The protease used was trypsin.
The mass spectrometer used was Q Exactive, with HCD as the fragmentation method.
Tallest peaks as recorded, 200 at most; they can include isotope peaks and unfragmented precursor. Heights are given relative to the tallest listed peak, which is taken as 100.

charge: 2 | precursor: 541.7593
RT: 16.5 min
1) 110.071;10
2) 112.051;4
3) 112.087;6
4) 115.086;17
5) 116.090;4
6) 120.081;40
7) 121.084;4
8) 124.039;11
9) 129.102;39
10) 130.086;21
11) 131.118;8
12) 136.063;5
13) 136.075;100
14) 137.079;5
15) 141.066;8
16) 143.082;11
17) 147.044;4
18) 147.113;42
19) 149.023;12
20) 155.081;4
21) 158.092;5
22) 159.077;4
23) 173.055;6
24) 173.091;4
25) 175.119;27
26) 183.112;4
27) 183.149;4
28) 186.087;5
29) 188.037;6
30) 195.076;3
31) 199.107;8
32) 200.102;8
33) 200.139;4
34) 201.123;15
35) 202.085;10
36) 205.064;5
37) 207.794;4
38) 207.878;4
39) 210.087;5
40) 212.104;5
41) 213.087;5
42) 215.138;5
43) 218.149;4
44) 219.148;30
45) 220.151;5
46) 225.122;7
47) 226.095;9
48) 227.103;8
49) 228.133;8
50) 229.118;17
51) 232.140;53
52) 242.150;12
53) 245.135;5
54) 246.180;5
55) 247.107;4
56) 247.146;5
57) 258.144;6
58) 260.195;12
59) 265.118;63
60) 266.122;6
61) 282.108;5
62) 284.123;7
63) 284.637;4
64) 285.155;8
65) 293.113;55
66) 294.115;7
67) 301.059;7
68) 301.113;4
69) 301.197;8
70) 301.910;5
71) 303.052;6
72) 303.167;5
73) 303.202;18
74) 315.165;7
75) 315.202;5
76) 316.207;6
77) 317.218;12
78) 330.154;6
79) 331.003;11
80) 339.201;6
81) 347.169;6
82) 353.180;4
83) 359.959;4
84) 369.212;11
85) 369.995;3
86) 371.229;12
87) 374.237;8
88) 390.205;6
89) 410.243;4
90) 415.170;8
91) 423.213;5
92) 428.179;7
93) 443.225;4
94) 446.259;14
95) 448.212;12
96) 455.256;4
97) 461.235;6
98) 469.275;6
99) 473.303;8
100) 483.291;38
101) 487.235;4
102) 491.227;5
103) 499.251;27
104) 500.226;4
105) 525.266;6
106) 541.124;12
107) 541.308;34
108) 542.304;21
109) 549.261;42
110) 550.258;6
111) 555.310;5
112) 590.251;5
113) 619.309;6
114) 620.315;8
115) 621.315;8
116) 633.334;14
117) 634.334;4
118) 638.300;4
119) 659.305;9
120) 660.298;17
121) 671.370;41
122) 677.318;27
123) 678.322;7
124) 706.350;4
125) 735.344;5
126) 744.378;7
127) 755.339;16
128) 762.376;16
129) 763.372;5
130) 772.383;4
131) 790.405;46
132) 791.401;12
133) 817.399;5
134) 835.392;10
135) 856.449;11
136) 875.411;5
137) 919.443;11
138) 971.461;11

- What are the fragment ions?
  Imm-R-NH3 112.087 | Imm-Y 136.075 | Imm-Y isotope 137.079 | y1-NH3 158.092 | y1 175.119 | y2 232.140 | a2 265.118 | a2 isotope 266.122 | b2 293.113 | b2 isotope 294.115 | y6-H2O 2+ 330.154 | y3 347.169 | y4 448.212 | y5 549.261 | y6-H2O 659.305 | y6-NH3 660.298 | y6 677.318 | y6 isotope 678.322 | y7-H2O 772.383 | y7 790.405 | y8 919.443

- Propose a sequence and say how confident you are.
  1. YELQTTDGR, probability 0.99

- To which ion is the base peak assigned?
  At m/z 136.075: Imm-Y, corresponding to the immonium ion of tyrosine.

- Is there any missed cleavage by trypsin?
  Count: 0.

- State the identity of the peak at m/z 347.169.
  m/z 347.169 is identified as y3, representing the last 3 residues (DGR), charge 1+.

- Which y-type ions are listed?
  y1, y2, y3, y4, y5, y6, y7 and y8.